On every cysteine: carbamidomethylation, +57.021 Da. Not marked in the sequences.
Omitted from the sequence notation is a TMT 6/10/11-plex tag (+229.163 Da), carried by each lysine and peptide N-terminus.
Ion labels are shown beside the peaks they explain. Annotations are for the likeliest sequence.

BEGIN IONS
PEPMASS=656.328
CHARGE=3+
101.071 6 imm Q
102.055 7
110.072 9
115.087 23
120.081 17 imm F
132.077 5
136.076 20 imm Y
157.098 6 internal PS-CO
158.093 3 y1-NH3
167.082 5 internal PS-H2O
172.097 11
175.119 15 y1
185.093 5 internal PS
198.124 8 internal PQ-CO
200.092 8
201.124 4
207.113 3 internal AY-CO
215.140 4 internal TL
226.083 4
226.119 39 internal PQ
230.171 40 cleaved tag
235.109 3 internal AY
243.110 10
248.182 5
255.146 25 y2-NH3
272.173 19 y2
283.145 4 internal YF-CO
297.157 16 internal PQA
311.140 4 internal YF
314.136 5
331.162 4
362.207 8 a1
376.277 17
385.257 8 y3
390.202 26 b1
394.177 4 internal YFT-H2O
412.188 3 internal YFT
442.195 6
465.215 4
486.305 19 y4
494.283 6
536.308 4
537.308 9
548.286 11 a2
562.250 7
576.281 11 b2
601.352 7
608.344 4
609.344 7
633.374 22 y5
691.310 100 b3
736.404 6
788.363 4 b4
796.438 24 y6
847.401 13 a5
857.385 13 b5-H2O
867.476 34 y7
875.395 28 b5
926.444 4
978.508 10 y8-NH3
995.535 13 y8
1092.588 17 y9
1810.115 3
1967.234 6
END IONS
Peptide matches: {"CWDPSPQAYFTLPR": "99%"}
Modifications: only the fixed ones
Formula: C88[13C]4H132N21[15N]O24S
Explained intensity: 77%
Backbone bonds with an ion: 13 of 13
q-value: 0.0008
Species: Homo sapiens
Observed mass: 1965.962 Da
Residues the ladder does not order: none

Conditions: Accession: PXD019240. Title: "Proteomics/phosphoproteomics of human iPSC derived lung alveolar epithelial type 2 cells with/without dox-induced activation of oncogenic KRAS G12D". Taxonomy: Homo sapiens. Sample conditions: strain: iPSC line with NKX2-1 GFP and SFTPC tdTomato reporters; material: iPSC-derived alveolar epithelial type 2 cells; genotype: doxycycline-inducible KRAS G12D in AAVS1; extract: whole proteome; tmt mix: doxycycline vs vehicle. Proteolysis: trypsin. The measurements were made on Q Exactive HF-X. Peaks come from MaxQuant's processed lists, in which most multiply charged fragments are given as 1+.